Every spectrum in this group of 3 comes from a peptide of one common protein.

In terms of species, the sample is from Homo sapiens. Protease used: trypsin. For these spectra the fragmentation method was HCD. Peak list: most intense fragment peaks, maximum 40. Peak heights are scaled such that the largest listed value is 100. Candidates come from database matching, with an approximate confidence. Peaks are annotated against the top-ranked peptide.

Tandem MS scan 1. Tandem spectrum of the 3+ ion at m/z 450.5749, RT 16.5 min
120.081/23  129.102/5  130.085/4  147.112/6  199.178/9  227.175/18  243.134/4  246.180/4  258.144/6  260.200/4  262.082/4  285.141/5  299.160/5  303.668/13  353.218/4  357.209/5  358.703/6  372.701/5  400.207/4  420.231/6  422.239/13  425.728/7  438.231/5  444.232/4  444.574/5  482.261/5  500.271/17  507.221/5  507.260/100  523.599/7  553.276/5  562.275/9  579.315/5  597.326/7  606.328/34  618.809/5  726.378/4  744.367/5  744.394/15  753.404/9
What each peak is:
147.11: y1 +K
246.18: y2 +V
420.23: y3 +C(+71.04)
507.26: y4 +S
606.33: y5 +V
303.67: y5(2+)
753.40: y6 +F
425.73: y7(2+) +P
562.28: y10(2+) +ESG
618.81: y11(2+) +L
227.18: b2 +IL
500.27: b5 +ESG
597.33: b6 +P
744.39: b7 +F
129.10: y1-18
130.09: y1-17
553.28: y10-18(2+)
482.26: b5-18
579.32: b6-18
726.38: b7-18
199.18: a2
444.57: prec-18(3+)
243.13: int. LE
120.08: imm F
Matches:
1) ILESGPFVSC(+71.04)VK [0.90]

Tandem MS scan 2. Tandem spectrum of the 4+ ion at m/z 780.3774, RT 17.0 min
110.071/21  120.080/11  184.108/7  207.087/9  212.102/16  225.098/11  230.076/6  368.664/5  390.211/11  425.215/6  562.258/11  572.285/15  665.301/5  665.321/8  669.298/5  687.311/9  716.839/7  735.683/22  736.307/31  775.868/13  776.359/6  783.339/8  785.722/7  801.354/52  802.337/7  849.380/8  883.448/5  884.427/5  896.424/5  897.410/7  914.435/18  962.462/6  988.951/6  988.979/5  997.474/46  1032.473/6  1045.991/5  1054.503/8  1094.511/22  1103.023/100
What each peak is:
390.21: y3 +NTR
562.26: y5 +GD
736.31: y6 +C(+71.04)
849.38: y7 +L
884.43: y14(2+)
997.47: y16(2+) +PE
665.32: y16(3+)
1054.50: y17(2+) +N
1103.02: y18(2+) +P
735.68: y18(3+)
225.10: b2 +HS
425.22: b4 +TV
572.29: b5 +F
687.31: b6 +D
801.35: b7 +N
914.44: b8 +L
988.95: y16-17(2+)
1045.99: y17-17(2+)
1094.51: y18-17(2+)
207.09: b2-18
669.30: b6-18
783.34: b7-18
896.42: b8-18
897.41: b8-17
775.87: prec-18(4+)
184.11: int. PN-28
212.10: int. PN
230.08: int. DN
110.07: imm H
120.08: imm F
Matches:
1) HSTVFDNLPNPEDRKNYELLC(+71.04)GDNTR [0.90]

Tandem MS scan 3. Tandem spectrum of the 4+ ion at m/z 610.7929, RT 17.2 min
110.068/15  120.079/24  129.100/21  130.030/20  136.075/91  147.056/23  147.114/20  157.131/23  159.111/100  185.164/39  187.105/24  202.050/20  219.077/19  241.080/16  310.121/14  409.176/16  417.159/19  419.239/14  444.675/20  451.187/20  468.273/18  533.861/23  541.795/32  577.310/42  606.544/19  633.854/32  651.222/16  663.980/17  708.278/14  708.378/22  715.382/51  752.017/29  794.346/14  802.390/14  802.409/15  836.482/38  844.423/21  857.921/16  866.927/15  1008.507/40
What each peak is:
836.48: y8
468.27: y9(2+) +V
541.80: y10(2+) +M(+15.99)
577.31: y11(2+) +A
633.85: y12(2+) +L
715.38: y13(2+) +Y
802.41: y14(2+) +C(+71.04)
866.93: y15(2+) +E
752.02: y19(3+)
187.11: b2 +SV
417.16: b4 +DD
708.28: b6 +YQ
857.92: y15-18(2+)
159.11: a2
219.08: int. AM(+15.99)
110.07: imm H
136.08: imm Y
Matches:
1) SVDDYQEC(+71.04)YLAM(+15.99)VPSHAVVAR [0.90]

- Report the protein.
  Serotransferrin (TF, Q29443, Bos taurus).

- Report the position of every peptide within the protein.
  ILESGPFVSCVK (48-59), HSTVFDNLPNPEDRKNYELLCGDNTR (230-255), SVDDYQECYLAMVPSHAVVAR (257-277).

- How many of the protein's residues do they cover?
  8% coverage, from 59 of 704 residues.